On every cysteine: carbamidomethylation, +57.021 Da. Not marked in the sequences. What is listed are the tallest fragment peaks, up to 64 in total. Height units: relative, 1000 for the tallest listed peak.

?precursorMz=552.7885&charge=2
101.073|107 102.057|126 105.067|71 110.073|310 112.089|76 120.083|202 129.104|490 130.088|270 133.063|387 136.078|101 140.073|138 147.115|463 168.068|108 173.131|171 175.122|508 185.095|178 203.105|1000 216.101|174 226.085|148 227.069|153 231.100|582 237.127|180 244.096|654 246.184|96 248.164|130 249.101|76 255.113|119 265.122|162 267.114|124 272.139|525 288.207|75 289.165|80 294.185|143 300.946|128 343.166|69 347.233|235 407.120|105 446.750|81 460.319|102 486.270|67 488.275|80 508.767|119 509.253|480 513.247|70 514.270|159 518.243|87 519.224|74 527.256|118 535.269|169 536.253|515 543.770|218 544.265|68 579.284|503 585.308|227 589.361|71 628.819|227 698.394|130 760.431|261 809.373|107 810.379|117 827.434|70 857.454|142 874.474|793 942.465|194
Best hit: TENGNEITVK, probability 0.99
Molecular formula: C45H77N13O19
Calculated mass: 1103.5459 Da
Mass error: +15.0 ppm
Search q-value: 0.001
From protein: Large ribosomal subunit protein uL6 (rplF, A0AAW9K4H2)
Location: 18-27
Organism: Carnobacterium maltaromaticum
Precursor neutral mass: 1103.562 Da
Termini: one end was not made by the enzyme
Order taken from the database: T1-E2, G4-N5
Peak annotations:
  147.115 y1 +K
  246.184 y2 +V
  347.233 y3 +T
  460.319 y4 +I
  589.361 y5 +E
  760.431 y7 +GN
  874.474 y8 +N
  231.100 b2 +TE
  129.104 y1-H2O
  130.088 y1-NH3
  857.454 y8-NH3
  203.105 a2
  102.057 immonium E

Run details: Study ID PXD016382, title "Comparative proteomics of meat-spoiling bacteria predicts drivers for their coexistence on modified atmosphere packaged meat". Sample details: material: bacterial cells; medium: meat simulation medium; time: exponential growth phase. Peptides were generated by digestion with trypsin. Acquired on Q Exactive HF-X with HCD.